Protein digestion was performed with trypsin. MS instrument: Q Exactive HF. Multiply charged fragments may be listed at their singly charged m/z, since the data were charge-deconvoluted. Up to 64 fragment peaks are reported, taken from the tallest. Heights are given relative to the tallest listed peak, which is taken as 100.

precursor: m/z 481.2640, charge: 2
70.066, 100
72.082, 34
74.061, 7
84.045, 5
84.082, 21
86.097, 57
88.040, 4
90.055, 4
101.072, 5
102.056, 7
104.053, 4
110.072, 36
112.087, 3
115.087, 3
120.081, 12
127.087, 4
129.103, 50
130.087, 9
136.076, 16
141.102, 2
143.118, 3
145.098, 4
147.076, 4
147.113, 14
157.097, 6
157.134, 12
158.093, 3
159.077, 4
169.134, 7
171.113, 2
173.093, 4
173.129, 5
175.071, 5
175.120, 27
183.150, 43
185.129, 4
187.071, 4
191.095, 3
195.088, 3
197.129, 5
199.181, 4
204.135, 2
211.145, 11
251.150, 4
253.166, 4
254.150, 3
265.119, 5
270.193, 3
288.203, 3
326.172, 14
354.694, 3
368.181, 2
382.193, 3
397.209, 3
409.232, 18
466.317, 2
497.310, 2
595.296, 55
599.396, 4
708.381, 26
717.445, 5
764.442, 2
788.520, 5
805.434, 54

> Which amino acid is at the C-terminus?
R = arginine.

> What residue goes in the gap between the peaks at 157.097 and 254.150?
Measured gap 97.053 versus residue mass 97.053: a match to proline (P).

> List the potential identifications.
1. GVPLDAPHR [0.95]

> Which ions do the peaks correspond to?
{"70.066": "imm. P", "72.082": "imm. V", "86.097": "imm. L/I", "88.040": "imm. D", "110.072": "imm. H", "112.087": "imm. R-NH3", "129.103": "a2", "157.097": "b2", "158.093": "y1-NH3", "159.077": "int(DA-CO)", "169.134": "int(VP-CO)", "175.120": "y1", "183.150": "int(PL-CO)", "187.071": "int(DA)", "197.129": "int(VP)", "211.145": "int(PL)", "254.150": "b3", "326.172": "int(PLD)", "354.694": "y6++", "397.209": "int(PLDA)", "409.232": "y3", "595.296": "y5", "708.381": "y6", "805.434": "y7"}

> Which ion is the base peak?
m/z 70.066 is due to imm. P, that is, the immonium ion of proline.

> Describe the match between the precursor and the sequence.
The theoretical m/z is 481.2643, which gives an error of -0.7 ppm.

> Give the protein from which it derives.
mannose-6-phosphate isomerase (manA, A0ABY3Z648), residues 115 to 123.